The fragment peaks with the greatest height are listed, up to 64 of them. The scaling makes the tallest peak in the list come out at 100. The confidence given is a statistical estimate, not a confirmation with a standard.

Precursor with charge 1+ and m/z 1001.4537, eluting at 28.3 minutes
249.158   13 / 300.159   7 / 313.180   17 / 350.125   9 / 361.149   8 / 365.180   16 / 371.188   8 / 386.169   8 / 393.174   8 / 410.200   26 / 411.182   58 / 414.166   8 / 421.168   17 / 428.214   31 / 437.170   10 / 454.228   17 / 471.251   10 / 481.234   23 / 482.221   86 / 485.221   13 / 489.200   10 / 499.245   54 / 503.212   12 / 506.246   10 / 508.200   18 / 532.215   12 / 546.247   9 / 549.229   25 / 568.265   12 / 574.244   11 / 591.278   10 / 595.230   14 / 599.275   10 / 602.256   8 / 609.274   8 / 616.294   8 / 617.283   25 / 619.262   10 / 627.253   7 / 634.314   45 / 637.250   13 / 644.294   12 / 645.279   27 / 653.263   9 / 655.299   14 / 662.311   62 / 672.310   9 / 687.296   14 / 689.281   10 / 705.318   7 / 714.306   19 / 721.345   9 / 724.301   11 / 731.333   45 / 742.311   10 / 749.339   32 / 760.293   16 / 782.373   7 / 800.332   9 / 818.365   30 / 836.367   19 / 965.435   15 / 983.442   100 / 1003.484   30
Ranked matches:
  QIADAYSSF - 0.99
PTMs: none; Mass error: -3.7 ppm; From protein: Torsin-1A-interacting protein 1 (TOR1AIP1, Q5JTV8); Position in protein: 428-436; Residues whose order the peaks leave open: Q1-I2
What each peak is:
249.158   13 [?] / 300.159   7 [?] / 313.180   17 [b3] / 350.125   9 [internal DAY] / 361.149   8 [?] / 365.180   16 [?] / 371.188   8 [internal IADA] / 386.169   8 [?] / 393.174   8 [?] / 410.200   26 [b4-H2O] / 411.182   58 [b4-NH3] / 414.166   8 [?] / 421.168   17 [internal ADAY] / 428.214   31 [b4] / 437.170   10 [?] / 454.228   17 [?] / 471.251   10 [a5] / 481.234   23 [b5-H2O] / 482.221   86 [b5-NH3] / 485.221   13 [?] / 489.200   10 [?] / 499.245   54 [b5] / 503.212   12 [y4] / 506.246   10 [?] / 508.200   18 [?] / 532.215   12 [?] / 546.247   9 [?] / 549.229   25 [?] / 568.265   12 [?] / 574.244   11 [y5] / 591.278   10 [?] / 595.230   14 [?] / 599.275   10 [?] / 602.256   8 [?] / 609.274   8 [?] / 616.294   8 [?] / 617.283   25 [?] / 619.262   10 [?] / 627.253   7 [?] / 634.314   45 [a6] / 637.250   13 [?] / 644.294   12 [b6-H2O] / 645.279   27 [b6-NH3] / 653.263   9 [?] / 655.299   14 [?] / 662.311   62 [b6] / 672.310   9 [?] / 687.296   14 [?] / 689.281   10 [y6] / 705.318   7 [?] / 714.306   19 [?] / 721.345   9 [a7] / 724.301   11 [?] / 731.333   45 [b7-H2O] / 742.311   10 [y7-H2O] / 749.339   32 [b7] / 760.293   16 [y7] / 782.373   7 [?] / 800.332   9 [?] / 818.365   30 [b8-H2O] / 836.367   19 [b8] / 965.435   15 [?] / 983.442   100 [precursor-H2O] / 1003.484   30 [?]

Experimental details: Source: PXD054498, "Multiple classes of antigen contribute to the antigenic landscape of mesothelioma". Species: Homo sapiens. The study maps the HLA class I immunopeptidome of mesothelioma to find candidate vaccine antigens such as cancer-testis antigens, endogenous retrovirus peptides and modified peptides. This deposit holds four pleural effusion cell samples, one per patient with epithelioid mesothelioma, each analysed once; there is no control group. Experimental condition: material: pleural effusion cells; clinical group: epithelioid malignant pleural mesothelioma; extract: HLA class I peptides (W6/32 immunoprecipitation). Protease digestion: not performed. MS instrument: Bruker Daltonics timsTOF series.